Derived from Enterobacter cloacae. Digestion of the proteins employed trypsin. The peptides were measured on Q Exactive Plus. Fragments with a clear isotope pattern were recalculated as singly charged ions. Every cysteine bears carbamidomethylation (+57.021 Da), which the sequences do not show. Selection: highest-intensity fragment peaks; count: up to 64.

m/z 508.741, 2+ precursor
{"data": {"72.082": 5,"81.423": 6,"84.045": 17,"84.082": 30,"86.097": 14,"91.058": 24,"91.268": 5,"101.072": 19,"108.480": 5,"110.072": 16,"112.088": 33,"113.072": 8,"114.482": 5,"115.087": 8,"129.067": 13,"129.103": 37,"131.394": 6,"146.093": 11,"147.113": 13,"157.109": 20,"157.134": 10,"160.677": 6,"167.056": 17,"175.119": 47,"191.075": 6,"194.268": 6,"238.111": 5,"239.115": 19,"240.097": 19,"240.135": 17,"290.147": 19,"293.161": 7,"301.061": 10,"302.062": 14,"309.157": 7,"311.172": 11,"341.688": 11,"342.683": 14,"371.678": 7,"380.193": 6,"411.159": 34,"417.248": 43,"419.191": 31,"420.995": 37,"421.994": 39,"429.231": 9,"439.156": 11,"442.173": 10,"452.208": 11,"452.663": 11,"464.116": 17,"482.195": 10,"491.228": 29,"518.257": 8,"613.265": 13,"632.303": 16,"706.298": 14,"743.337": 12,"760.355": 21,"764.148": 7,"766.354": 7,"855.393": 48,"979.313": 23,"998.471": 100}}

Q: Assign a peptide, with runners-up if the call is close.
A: {"QQQNVEDR": "confident, 99%"}

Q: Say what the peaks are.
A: y1 at 175.119, y2 at 290.147, y3 at 419.191, y4 at 518.257, y5 at 632.303, y6 at 760.355, y1-H2O at 157.109, y6-NH3 at 743.337, y6-H2O 2+ at 371.678, b2-H2O at 239.115, b2-NH3 at 240.097, b4-NH3 at 482.195, a1 at 101.072, Imm-V at 72.082, Imm-E-H2O at 84.045, Imm-R-NH3 at 112.088

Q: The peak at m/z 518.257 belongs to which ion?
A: The peak at m/z 518.257 is assigned to y4, which represents the last 4 residues (VEDR), charge 1+.